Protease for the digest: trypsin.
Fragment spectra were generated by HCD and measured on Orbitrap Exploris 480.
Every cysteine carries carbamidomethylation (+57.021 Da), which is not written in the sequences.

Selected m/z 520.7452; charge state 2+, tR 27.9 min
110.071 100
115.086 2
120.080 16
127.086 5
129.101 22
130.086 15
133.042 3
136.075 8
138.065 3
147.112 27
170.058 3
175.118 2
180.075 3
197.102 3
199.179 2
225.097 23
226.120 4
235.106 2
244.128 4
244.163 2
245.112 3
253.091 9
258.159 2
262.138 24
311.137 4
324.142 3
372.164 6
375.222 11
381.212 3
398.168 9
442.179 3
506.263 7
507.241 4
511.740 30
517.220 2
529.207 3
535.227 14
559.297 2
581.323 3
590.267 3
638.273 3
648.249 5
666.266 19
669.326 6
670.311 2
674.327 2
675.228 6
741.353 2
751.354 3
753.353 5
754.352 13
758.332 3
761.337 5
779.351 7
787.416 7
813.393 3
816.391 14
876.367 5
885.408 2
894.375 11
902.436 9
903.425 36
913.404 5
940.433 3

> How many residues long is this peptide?
The peptide is 8 residues long.

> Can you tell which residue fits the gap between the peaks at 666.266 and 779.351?
Taking the difference yields 113.085, in agreement with leucine or isoleucine (L/I), residue mass 113.084.

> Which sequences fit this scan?
#1 HSFYMLDK (99%)

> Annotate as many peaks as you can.
147.112 [y1 +K]; 262.138 [y2 +D]; 375.222 [y3 +L]; 506.263 [y4 +M]; 669.326 [y5 +Y]; 816.391 [y6 +F]; 903.425 [y7 +S]; 225.097 [b2 +HS]; 372.164 [b3 +F]; 535.227 [b4 +Y]; 666.266 [b5 +M]; 779.351 [b6 +L]; 894.375 [b7 +D]; 129.101 [y1-18]; 130.086 [y1-17]; 244.128 [y2-18]; 245.112 [y2-17]; 885.408 [y7-18]; 517.220 [b4-18]; 761.337 [b6-18]; 876.367 [b7-18]; 197.102 [a2]; 638.273 [a5]; 751.354 [a6]; 511.740 [precursor-18^2]; 235.106 [SF internal]; 311.137 [FY internal]; 398.168 [SFY internal]; 442.179 [FYM internal]; 529.207 [SFYM internal]; 110.071 [imm H]; 120.080 [imm F]; 136.075 [imm Y]